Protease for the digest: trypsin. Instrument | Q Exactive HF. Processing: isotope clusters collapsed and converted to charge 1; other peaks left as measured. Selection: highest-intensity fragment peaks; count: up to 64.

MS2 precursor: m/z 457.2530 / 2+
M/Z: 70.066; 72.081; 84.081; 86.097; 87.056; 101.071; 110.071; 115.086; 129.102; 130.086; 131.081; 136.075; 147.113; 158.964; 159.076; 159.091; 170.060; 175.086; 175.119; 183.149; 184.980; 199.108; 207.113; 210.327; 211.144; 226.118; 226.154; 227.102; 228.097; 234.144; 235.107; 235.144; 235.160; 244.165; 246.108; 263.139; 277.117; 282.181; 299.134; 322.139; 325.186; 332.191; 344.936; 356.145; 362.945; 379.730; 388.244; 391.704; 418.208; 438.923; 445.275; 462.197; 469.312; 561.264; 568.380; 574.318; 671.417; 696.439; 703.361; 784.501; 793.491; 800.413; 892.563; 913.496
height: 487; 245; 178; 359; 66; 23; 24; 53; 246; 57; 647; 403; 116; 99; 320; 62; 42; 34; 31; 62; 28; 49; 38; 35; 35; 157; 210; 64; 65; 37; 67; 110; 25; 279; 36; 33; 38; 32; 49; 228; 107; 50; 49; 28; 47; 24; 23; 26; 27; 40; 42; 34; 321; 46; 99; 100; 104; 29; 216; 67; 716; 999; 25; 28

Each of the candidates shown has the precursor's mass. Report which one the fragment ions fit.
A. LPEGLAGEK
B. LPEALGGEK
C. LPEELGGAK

C
Looking at matched b and y ions, we get 5 for A, 5 for B and 7 for C.

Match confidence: 99%
Matched peaks: 147.113 [y1]; 332.191 [y4]; 445.275 [y5]; 574.318 [y6]; 703.361 [y7]; 800.413 [y8]; 211.144 [b2]; 129.102 [y1-H2O]; 130.086 [y1-NH3]; 391.704 [y8-H2O++]; 183.149 [a2]; 913.496 [parent]; 356.145 [internal PEE]; 70.066 [P immonium]; 84.081 [K-NH3 immonium]; 86.097 [L/I immonium]